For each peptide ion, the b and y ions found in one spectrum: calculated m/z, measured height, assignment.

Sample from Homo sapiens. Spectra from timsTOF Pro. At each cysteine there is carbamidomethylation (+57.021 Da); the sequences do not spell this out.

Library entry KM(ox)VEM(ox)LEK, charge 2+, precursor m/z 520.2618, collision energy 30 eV
911.421(100) y(7)
665.317(69) y(5)
375.206(53) b(3)
536.275(50) y(4)
893.411(48) b(7)
764.368(44) b(6)
651.284(32) b(5)

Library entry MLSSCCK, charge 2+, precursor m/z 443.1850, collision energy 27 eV
641.238(100) y(5)
307.143(85) y(2)
467.174(63) y(3)
754.322(63) y(6)
554.206(32) y(4)

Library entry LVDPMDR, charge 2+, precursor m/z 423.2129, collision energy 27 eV
518.239(100) y(4)
633.266(68) y(5)
421.186(40) y(3)
671.307(40) b(6)
732.334(39) y(6)

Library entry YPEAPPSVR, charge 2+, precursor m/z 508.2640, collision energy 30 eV
555.325(100) y(5)
755.405(54) y(7)
626.362(42) y(6)
458.272(23) y(4)
461.203(23) b(4)
261.123(20) b(2)
361.219(15) y(3)
852.457(15) y(8)
390.166(12) b(3)

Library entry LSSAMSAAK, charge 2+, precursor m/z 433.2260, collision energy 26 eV
752.361(100) y(8)
578.297(36) y(6)
665.329(36) y(7)
289.187(24) y(3)
376.219(18) y(4)
507.260(17) y(5)
218.150(16) y(2)
490.233(13) b(5)
719.339(1) b(8)

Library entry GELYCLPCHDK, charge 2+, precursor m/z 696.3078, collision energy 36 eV
656.282(100) y(5)
769.366(67) y(6)
929.397(45) y(7)
1245.503(26) b(10)
399.199(25) y(3)
1130.476(20) b(9)
623.249(19) b(5)
736.333(19) b(6)
262.140(17) y(2)
300.155(13) b(3)
1205.544(9) y(9)
1092.460(7) y(8)

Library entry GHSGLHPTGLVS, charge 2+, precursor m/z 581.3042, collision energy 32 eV
589.284(100) b(6)
339.141(54) b(4)
452.225(44) b(5)
375.224(38) y(4)
957.490(35) b(10)
686.337(34) b(7)
282.120(33) b(3)
967.521(32) y(10)
880.489(31) y(9)
844.406(21) b(9)
710.383(17) y(7)

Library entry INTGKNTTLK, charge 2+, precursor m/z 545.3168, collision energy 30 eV
228.134(100) b(2)
514.298(79) b(5)
576.335(78) y(5)
862.499(76) y(8)
976.542(70) y(9)
329.182(67) b(3)
761.452(65) y(7)
830.437(43) b(8)
386.203(40) b(4)

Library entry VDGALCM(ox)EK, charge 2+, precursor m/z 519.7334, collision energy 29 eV
824.364(100) y(7)
583.221(60) y(4)
939.391(38) y(8)
696.305(31) y(5)
215.103(28) b(2)
272.124(27) b(3)
767.343(20) y(6)
423.191(13) y(3)
343.161(8) b(4)

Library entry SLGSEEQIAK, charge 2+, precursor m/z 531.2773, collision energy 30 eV
861.431(100) y(8)
331.234(83) y(3)
603.262(71) b(6)
588.335(68) y(5)
804.410(46) y(7)
717.378(29) y(6)

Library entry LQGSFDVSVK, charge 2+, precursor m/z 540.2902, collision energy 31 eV
838.430(100) y(8)
333.213(79) y(3)
781.409(77) y(7)
432.282(52) y(4)
547.309(43) y(5)
966.489(38) y(9)
694.377(22) y(6)

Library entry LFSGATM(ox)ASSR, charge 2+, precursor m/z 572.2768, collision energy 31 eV
883.394(100) y(9)
420.220(70) y(4)
349.183(47) y(3)
668.303(42) y(6)
567.255(36) y(5)
796.362(27) y(8)

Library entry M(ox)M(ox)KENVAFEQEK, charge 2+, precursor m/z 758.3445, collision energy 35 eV
276.155(100) y(2)
666.259(40) b(5)
751.362(39) y(6)
765.327(28) b(6)
533.257(26) y(4)
1369.576(19) b(11)
404.214(13) y(3)

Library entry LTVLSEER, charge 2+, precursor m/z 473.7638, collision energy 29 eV
633.320(100) y(5)
732.389(69) y(6)
520.236(54) y(4)
833.436(48) y(7)
215.139(16) b(2)
304.162(15) y(2)
433.204(13) y(3)
314.207(12) b(3)